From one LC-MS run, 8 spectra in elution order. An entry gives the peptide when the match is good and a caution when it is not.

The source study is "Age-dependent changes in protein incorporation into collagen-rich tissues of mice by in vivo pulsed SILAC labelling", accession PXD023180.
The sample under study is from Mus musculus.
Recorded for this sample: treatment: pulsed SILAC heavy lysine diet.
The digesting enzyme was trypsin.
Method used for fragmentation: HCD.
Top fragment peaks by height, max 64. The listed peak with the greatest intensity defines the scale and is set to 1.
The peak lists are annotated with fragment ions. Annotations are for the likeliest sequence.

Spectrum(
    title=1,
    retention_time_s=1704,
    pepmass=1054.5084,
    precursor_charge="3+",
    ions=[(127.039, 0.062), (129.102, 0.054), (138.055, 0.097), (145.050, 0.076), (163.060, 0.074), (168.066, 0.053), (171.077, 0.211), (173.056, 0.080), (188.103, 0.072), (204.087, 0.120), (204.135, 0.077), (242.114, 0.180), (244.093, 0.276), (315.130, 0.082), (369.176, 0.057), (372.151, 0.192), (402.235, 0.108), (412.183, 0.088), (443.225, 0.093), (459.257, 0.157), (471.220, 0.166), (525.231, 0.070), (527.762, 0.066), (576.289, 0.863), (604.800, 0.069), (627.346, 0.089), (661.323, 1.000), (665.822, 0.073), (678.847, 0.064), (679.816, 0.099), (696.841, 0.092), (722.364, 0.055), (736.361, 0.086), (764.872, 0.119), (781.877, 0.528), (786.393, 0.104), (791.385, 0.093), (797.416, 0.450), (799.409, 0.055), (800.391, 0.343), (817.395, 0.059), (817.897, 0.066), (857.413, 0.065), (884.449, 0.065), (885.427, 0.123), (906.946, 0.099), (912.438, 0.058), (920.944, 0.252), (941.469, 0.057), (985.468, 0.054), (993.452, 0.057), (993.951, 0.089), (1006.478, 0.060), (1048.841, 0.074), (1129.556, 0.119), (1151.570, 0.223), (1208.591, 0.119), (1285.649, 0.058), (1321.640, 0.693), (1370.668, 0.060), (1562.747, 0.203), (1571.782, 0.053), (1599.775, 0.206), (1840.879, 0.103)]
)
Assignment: unknown

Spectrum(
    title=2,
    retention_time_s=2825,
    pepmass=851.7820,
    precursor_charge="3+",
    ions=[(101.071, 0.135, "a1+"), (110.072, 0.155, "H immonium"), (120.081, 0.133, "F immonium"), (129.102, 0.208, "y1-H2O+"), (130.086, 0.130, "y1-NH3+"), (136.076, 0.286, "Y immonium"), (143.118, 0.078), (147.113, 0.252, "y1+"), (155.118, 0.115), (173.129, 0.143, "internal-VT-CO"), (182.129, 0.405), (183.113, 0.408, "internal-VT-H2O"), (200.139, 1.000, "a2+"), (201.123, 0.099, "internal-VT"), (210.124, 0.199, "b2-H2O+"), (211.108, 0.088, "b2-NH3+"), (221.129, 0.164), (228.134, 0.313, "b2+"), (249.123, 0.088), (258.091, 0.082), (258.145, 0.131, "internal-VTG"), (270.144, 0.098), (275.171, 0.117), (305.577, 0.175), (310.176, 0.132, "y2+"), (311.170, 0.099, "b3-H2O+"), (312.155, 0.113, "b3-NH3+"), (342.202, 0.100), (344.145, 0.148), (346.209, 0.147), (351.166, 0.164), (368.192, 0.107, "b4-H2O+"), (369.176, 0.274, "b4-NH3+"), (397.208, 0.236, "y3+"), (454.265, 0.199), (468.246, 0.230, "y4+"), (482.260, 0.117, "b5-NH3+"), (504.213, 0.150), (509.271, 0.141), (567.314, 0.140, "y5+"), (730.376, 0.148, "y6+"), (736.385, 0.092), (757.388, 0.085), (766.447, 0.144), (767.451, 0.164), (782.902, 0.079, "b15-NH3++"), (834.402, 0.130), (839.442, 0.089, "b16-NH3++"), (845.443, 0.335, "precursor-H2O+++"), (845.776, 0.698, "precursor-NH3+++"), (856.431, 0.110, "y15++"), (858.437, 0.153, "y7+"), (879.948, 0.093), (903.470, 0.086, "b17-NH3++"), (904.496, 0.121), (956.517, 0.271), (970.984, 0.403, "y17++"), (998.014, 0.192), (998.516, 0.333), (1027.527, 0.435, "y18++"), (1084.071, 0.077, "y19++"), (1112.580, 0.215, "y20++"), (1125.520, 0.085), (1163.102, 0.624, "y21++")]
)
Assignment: QVTGIITQGARDFGHIQYVASYK picked at isotope +1 - 99%
Mods: none | Calculated monoisotopic mass: 2551.3183 Da | Stretches of unproven order: Q1-V2, T7-Q8, G9-I16

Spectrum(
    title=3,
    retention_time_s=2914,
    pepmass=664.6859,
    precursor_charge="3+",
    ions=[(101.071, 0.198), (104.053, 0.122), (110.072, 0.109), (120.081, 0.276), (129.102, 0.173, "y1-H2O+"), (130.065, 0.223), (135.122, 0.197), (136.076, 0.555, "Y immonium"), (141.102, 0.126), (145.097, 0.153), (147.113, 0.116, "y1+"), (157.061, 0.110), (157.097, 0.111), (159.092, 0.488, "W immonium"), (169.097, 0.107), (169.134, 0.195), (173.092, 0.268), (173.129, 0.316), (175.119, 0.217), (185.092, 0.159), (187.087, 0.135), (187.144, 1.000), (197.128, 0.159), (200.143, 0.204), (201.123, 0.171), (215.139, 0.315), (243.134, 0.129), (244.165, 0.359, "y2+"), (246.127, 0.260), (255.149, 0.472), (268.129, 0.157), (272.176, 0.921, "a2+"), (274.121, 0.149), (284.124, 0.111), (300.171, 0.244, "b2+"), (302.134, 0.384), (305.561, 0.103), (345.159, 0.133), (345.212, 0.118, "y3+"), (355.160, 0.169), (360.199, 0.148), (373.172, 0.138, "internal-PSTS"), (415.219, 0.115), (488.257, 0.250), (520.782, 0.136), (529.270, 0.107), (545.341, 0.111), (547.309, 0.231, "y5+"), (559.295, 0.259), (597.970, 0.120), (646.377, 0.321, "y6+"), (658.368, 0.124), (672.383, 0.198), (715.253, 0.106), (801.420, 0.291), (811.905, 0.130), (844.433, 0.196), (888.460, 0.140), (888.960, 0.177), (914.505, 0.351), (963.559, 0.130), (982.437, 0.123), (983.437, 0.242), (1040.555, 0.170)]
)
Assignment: WLPSTSPVTGYR[Deamidated]VTTTPK - 40%

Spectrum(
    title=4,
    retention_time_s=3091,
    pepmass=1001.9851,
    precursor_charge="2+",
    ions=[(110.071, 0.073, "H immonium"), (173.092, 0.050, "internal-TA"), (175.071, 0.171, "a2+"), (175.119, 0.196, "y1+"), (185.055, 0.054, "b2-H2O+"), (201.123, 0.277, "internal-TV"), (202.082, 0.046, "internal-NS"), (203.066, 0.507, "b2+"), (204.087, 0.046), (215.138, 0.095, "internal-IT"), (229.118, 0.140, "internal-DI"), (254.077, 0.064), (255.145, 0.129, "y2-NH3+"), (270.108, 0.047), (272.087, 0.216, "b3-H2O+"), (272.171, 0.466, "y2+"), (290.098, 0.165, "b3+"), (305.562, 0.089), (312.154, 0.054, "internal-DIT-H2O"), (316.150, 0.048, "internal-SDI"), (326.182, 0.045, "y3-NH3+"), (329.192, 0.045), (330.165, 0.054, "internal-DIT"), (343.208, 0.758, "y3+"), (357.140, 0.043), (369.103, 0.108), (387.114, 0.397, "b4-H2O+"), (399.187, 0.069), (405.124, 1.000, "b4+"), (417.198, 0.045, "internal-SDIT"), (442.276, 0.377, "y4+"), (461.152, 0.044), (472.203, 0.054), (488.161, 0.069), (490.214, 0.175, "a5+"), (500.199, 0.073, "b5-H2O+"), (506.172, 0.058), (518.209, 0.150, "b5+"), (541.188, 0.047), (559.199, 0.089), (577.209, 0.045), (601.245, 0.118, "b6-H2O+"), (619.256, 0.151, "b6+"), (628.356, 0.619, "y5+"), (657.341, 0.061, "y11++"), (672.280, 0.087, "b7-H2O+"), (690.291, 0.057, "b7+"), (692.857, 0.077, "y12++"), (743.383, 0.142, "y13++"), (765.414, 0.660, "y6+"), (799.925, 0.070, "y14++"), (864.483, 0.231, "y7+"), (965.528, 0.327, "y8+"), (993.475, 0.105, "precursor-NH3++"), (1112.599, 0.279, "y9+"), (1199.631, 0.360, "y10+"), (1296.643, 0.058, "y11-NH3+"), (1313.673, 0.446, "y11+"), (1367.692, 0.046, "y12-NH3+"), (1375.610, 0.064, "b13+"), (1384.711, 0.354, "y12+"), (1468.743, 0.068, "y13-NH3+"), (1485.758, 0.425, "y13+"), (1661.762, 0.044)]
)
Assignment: DSSDITANSFTVHWVAPR - 99%
Mods: none | Calculated monoisotopic mass: 2001.9545 Da | Cleavage: one end was not made by the enzyme | Stretches of unproven order: D1-S2

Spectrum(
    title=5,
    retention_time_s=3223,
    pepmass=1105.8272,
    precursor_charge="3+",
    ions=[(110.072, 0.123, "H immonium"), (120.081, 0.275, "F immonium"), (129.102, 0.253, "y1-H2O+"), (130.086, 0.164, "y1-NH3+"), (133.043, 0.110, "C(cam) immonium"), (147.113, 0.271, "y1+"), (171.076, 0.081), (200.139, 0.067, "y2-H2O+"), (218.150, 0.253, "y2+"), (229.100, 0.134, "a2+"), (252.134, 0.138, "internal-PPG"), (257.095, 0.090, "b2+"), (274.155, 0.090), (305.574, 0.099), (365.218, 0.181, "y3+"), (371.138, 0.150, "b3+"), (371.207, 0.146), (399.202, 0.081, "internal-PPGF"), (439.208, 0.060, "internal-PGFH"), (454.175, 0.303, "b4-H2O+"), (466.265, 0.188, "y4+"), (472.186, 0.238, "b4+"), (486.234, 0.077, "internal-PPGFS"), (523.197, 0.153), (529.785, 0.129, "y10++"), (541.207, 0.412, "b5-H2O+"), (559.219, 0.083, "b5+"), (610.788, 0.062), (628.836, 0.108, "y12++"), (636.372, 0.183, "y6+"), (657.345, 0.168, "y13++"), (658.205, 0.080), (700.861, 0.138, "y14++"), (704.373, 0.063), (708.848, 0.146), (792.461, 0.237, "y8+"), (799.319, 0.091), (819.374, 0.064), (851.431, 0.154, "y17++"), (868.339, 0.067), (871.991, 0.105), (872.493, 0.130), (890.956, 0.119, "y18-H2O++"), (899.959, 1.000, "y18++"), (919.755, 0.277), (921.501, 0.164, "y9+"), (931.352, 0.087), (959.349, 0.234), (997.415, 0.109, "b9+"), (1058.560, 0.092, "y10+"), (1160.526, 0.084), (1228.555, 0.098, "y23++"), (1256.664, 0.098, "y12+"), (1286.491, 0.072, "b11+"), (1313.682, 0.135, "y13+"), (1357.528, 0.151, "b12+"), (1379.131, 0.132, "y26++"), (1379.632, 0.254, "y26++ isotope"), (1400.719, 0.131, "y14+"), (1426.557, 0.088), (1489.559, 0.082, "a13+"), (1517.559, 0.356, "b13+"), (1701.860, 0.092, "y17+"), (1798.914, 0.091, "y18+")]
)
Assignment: C[Pyro-carbamidomethyl]INTSPGFHC[Carbamidomethyl]EAC[Carbamidomethyl]PPGFSGPTHEGVGLTFAK - 75%

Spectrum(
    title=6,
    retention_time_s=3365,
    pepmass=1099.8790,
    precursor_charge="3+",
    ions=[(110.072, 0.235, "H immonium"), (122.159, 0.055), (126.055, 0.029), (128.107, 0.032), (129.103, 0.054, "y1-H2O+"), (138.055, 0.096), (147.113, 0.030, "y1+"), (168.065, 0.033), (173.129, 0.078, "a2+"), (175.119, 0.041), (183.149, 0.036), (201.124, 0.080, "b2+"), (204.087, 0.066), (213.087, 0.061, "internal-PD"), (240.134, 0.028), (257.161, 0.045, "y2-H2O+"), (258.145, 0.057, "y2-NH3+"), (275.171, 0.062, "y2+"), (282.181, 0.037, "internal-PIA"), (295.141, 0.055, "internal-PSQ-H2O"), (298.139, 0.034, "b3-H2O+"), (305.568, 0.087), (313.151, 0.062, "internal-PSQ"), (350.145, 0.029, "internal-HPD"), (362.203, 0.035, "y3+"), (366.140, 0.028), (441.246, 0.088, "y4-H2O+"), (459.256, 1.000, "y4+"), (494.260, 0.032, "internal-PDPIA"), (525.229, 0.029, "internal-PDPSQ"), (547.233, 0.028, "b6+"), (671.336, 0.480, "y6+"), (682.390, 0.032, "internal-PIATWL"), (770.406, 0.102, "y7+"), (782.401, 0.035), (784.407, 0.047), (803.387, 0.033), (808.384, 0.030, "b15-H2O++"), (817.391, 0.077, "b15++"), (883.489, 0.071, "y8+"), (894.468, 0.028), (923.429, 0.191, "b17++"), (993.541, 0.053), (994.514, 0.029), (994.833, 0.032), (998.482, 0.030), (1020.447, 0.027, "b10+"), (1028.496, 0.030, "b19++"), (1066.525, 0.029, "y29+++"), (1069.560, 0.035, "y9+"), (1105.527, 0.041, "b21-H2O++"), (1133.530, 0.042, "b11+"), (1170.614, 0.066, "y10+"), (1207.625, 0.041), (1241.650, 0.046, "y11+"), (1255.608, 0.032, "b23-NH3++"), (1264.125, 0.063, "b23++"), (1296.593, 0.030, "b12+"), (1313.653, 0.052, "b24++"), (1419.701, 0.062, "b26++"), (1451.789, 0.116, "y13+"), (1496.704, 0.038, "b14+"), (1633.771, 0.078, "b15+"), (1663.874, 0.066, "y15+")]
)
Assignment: VTDSGSSEEKLYSLHPDPIATWLVPDPSQK picked at isotope +1 - 99%
Mods: none | Calculated monoisotopic mass: 3295.6249 Da | Stretches of unproven order: D3-S6, S7-K10, S13-L14, P16-D17, P18-I19, P25-D26

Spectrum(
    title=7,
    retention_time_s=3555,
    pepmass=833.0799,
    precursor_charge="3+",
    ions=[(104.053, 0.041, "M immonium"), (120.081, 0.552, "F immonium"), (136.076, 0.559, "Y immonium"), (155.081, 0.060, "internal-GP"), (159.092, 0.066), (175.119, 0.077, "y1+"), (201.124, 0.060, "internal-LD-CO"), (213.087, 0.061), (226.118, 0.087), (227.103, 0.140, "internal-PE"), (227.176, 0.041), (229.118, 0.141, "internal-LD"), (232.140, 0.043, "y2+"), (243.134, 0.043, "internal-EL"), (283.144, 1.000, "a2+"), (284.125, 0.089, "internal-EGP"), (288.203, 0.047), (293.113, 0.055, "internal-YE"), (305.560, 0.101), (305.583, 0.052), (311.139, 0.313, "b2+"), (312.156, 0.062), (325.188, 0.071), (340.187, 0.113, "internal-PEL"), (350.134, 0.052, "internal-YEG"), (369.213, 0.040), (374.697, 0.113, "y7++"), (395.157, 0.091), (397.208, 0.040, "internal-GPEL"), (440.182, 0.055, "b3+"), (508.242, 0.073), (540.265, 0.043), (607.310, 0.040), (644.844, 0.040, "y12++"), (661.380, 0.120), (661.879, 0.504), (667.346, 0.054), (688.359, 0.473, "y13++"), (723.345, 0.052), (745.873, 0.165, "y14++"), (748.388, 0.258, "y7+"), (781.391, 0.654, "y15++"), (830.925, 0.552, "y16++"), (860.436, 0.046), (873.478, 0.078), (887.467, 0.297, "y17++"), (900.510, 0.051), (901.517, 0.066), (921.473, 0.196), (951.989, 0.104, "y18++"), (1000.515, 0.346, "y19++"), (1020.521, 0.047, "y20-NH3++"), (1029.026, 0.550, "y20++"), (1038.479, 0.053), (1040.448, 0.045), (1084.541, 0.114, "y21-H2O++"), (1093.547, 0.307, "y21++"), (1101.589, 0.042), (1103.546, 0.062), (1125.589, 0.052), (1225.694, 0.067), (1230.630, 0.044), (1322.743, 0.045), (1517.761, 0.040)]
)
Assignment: FYEGPELVADSNVVLDTAMRGGR picked at isotope +1 - 99%
Mods: none | Calculated monoisotopic mass: 2495.2115 Da | Stretches of unproven order: F1-Y2, N12-D16, T17-G21

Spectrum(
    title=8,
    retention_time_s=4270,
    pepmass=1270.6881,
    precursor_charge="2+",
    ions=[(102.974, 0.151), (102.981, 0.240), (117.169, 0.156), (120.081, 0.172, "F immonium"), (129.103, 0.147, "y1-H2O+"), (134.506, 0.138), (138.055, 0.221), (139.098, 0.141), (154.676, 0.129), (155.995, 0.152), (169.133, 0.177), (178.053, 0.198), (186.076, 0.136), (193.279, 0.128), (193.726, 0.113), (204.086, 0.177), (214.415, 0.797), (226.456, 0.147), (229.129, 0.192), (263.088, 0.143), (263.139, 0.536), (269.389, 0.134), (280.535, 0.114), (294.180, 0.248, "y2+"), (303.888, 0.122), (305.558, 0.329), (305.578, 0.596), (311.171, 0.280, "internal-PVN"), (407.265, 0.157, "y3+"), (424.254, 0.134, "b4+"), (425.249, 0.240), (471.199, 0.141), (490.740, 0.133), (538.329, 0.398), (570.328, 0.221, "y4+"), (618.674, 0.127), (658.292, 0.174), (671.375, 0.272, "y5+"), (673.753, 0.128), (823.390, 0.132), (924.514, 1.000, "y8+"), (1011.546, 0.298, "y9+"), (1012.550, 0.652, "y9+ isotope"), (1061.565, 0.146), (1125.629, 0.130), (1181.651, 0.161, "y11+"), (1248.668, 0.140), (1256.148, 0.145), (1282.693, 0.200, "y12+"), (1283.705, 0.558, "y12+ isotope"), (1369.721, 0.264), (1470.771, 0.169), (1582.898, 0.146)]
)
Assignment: LPVNRN[Deamidated]TFAEITGLSPGVTYLFK picked at isotope +2 - 60%; alternatively LPVN[Deamidated]RNTFAEITGLSPGVTYLFK picked at isotope +2 - 30%